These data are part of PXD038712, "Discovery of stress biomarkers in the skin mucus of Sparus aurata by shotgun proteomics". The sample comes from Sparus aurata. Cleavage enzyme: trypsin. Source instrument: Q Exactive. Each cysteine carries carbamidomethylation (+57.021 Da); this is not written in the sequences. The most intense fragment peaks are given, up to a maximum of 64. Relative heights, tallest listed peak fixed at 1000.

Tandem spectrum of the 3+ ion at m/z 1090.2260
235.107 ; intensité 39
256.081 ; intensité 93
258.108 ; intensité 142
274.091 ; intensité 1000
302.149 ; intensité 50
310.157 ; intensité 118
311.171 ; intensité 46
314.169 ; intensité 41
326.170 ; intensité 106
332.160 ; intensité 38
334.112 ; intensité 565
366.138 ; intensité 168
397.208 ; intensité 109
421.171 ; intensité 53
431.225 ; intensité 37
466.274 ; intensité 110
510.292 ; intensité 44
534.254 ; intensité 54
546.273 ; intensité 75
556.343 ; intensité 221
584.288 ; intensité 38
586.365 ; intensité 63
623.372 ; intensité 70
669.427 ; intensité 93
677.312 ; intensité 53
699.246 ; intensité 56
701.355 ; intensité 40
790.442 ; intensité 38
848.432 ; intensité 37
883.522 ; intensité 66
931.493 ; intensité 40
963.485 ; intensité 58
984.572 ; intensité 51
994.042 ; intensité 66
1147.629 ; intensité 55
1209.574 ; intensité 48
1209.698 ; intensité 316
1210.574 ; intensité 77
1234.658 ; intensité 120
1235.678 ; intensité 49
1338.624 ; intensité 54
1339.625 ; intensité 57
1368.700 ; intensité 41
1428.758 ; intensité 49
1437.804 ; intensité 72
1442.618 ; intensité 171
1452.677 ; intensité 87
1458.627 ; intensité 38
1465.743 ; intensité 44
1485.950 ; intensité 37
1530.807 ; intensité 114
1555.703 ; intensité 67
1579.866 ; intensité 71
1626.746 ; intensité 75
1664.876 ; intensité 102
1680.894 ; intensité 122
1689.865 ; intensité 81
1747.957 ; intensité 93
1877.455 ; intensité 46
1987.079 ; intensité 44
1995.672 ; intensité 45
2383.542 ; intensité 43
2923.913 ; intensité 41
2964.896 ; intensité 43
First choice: DAAYLAELETLDNGKPYAVSYTVDIPNVVK
Confidence: 0.90
Modified residues: none
Calculated mass: 3267.6551 Da
Matched intensity: 15%
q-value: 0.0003
Order not shown by the fragments: D1-A3, A6-K15, P16-V19, V23-D24, P26-K30
Fragment annotation: y5 = 556.343, y6 = 669.427, y8 = 883.522, y9 = 984.572, y10 = 1147.629, y11 = 1234.658, y15 = 1664.876, b3 = 258.108, b4 = 421.171, b5 = 534.254